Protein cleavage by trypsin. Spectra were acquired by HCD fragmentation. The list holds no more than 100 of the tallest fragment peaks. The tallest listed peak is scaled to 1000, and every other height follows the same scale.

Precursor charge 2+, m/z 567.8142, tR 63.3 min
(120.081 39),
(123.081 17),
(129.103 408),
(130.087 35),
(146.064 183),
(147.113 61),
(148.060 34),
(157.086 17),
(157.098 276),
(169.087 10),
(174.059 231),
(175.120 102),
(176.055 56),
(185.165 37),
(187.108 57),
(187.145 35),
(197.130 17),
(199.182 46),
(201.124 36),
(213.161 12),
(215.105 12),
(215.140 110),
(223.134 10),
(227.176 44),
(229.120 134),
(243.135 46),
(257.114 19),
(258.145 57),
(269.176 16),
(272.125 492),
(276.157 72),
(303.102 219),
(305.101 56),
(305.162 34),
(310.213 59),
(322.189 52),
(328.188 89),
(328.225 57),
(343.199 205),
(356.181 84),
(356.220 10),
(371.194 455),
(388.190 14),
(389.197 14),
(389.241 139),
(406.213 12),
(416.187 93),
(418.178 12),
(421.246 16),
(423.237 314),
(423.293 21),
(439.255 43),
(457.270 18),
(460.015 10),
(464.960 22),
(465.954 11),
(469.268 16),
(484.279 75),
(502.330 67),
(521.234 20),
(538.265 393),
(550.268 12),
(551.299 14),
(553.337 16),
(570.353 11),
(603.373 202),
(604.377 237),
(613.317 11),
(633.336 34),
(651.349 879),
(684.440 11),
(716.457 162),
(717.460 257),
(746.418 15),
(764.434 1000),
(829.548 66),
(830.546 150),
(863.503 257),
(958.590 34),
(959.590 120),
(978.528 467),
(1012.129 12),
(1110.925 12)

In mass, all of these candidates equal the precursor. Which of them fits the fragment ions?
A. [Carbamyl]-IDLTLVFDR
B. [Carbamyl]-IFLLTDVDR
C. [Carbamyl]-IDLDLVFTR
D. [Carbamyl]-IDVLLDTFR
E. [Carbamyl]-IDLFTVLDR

Candidate D: [Carbamyl]-IDVLLDTFR. Matches among the b and y ions: 5 for A, 4 for B, 7 for C, 12 for D and 6 for E.

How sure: very strong
Fragment matches: 175.120: y1+ +R | 322.189: y2+ +F | 423.237: y3+ +T | 538.265: y4+ +D | 651.349: y5+ +L | 764.434: y6+ +L | 863.503: y7+ +V | 978.528: y8+ +D | 157.098: b1+ +[Carbamyl]-I | 272.125: b2+ +D | 371.194: b3+ +V | 484.279: b4+ +L | 305.162: y2-NH3+ | 406.213: y3-NH3+ | 521.234: y4-NH3+ | 633.336: y5-H2O+ | 746.418: y6-H2O+ | 129.103: a1+ | 343.199: a3+ | 185.165: internal VL-CO | 187.108: internal DV-CO | 199.182: internal LL-CO | 201.124: internal LD-CO | 213.161: internal VL | 215.105: internal DV | 227.176: internal LL | 229.120: internal LD | 328.188: internal DVL | 120.081: imm. F